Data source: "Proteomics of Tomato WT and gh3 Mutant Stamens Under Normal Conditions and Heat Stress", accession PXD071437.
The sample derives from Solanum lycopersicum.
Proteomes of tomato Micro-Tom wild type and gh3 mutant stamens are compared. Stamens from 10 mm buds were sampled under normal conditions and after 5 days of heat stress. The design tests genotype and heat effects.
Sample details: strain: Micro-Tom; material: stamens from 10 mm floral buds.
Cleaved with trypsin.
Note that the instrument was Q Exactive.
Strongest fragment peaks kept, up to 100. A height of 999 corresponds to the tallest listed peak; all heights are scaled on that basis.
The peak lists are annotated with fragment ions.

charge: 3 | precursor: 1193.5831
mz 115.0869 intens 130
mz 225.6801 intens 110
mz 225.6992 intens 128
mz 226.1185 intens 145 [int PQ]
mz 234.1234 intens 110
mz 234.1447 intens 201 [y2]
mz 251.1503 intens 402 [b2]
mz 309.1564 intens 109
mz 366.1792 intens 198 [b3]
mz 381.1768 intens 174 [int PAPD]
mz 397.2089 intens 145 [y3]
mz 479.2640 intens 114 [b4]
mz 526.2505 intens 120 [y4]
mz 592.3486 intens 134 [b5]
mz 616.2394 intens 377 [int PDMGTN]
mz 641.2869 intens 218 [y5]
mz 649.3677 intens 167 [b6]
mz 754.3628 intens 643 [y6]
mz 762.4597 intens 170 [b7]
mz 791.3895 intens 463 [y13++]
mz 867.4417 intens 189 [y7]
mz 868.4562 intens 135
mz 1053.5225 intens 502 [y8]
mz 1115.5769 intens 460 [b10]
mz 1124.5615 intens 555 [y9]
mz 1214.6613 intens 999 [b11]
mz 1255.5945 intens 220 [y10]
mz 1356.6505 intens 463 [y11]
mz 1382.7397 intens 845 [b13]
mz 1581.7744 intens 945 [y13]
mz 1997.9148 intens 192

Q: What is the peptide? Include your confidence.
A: IHDLIGIHTDVPAPDMGTNPQTMAWILDEYSK [0.99]

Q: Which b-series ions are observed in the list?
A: b2, b3, b4, b5, b6, b7, b10, b11 and b13.